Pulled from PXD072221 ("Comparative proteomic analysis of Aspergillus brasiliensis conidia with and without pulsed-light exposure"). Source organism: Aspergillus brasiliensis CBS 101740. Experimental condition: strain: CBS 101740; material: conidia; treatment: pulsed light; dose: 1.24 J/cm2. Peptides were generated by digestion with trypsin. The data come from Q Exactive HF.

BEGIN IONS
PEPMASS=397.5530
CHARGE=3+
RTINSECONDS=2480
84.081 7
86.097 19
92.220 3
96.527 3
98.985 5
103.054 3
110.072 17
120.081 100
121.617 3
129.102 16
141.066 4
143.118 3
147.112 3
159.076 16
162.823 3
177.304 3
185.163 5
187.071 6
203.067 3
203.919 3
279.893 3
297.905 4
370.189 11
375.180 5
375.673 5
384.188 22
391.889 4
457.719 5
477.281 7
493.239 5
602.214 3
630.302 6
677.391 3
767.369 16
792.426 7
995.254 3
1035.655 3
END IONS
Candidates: {"DAVLDSLAMKK": "99%"}
Precursor mass error: -0.4 ppm
Matched intensity: 25%
Backbone bonds with an ion: 5 of 10
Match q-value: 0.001
Neutral mass: 1189.637 Da
Order not shown by the fragments: D1-A2, V3-L4, S6-L7, A8-K10
Matched peaks:
y1 147.112
y4 477.281
y6 677.391
y7 792.426
b2 187.071
y1-H2O 129.102
a2 159.076
Imm-K-NH3 84.081
Imm-L/I 86.097